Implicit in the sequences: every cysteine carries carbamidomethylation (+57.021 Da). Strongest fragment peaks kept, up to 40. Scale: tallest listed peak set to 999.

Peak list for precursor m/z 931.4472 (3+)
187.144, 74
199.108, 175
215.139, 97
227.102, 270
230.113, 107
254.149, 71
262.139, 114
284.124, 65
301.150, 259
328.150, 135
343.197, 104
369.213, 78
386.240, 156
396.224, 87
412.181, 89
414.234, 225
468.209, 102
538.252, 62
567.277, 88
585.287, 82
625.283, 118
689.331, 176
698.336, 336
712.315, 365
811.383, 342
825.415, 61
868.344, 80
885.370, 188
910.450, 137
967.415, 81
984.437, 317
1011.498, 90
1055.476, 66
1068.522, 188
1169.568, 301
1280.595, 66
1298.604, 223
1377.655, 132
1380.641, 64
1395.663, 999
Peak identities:
262.139 → y2
538.252 → y4
625.283 → y5
712.315 → y6
811.383 → y7
910.450 → y8
1011.498 → y9
1068.522 → y10
1169.568 → y11
585.287 → y11++
1395.663 → y13
698.336 → y13++
215.139 → b2
343.197 → b4
414.234 → b5
825.415 → b9
1298.604 → b14
1377.655 → y13-H2O
689.331 → y13-H2O++
254.149 → b3-H2O
396.224 → b5-H2O
1280.595 → b14-H2O
1380.641 → b15-NH3
187.144 → a2
386.240 → a5
199.108 → PE-CO internal
227.102 → PE internal
230.113 → TGA internal
284.124 → PAD internal
301.150 → TGAA internal
328.150 → PET internal
412.181 → PADQ internal
Best hit: LTGAAPADQSTNGNVPETGTVVSSFEDK (99%)
Modified residues: none; Molecular formula: C117H186N32O47; Theoretical neutral mass: 2791.3148 Da; Error: +1.8 ppm; Bond coverage: 15 of 27; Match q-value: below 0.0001; Precursor neutral mass: 2791.320 Da

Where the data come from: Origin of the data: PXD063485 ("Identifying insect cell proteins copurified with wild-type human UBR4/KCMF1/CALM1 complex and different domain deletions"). The sample was sourced from Trichoplusia ni. Recorded for this sample: strain: High Five cells; material: purified recombinant human UBR4/KCMF1/CALM1 complex with copurified insect proteins; extract: HisTrap affinity and size-exclusion purification. Enzyme: trypsin. Acquisition details: instrument Orbitrap Exploris 480, fragmentation HCD.